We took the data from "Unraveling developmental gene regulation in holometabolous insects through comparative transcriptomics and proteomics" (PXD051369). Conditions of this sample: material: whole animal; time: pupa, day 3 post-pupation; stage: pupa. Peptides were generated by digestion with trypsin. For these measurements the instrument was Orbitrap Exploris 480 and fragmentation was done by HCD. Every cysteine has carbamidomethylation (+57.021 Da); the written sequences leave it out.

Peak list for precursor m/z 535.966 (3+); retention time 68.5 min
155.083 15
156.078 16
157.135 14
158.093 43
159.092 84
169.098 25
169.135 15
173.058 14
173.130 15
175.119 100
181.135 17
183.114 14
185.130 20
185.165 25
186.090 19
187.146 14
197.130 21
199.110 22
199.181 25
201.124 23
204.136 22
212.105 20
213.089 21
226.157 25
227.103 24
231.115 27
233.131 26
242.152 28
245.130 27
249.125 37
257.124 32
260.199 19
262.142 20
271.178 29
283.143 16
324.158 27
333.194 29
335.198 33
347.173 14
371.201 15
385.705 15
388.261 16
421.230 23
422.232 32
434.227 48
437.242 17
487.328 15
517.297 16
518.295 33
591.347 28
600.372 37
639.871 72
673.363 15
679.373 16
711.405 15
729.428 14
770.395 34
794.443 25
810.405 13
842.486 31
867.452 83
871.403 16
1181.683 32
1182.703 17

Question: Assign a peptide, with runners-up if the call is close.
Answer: AANAPPEIIEPLKDK
Confidence in the match: 99%

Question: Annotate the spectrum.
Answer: b3 = 257.12 | y2 = 262.14 | y10++ = 591.35 | y5 = 600.37 | y11++ = 639.87 | y6-H2O = 711.41 | y6 = 729.43 | y7 = 842.49 | y10 = 1181.68

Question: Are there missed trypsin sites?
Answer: Missed cleavages: 1; C-terminal to K13.

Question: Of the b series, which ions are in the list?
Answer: b3.

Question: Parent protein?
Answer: KETTIN (Bmkettin, Q8T103), residues 4620 to 4634.

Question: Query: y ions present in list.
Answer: y2, y5, y6, y7, y10 and y11.